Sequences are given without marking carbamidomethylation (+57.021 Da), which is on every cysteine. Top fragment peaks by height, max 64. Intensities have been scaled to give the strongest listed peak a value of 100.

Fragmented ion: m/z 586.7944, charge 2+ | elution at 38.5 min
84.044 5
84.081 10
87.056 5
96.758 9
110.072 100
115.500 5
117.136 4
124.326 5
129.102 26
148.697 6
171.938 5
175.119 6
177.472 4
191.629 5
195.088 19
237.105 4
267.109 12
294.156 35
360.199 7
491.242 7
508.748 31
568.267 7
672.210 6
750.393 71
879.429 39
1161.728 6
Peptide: VGHEYVQQGR - 99%
Modified residues: none
Calculated monoisotopic mass: 1171.5734 Da
Precursor error: +0.7 ppm
Matched intensity: 80%
Cleavages seen: 5 of 9
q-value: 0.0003
From protein: Myosin motor domain-containing protein (TRIADDRAFT_20764, B3RQ46)
Labelled peaks: 84.044 imm E-H2O | 110.072 imm H | 129.102 a2 | 175.119 y1 | 195.088 int GH | 267.109 int HE | 294.156 b3 | 360.199 y3 | 508.748 y8++ | 750.393 y6 | 879.429 y7

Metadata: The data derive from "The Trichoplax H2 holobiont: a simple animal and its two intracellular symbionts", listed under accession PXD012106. Biological source: Trichoplax sp. H2. Conditions of this sample: material: whole animals. Proteins were proteolysed with trypsin. The measurements used Q Exactive as the mass spectrometer and HCD for fragmentation.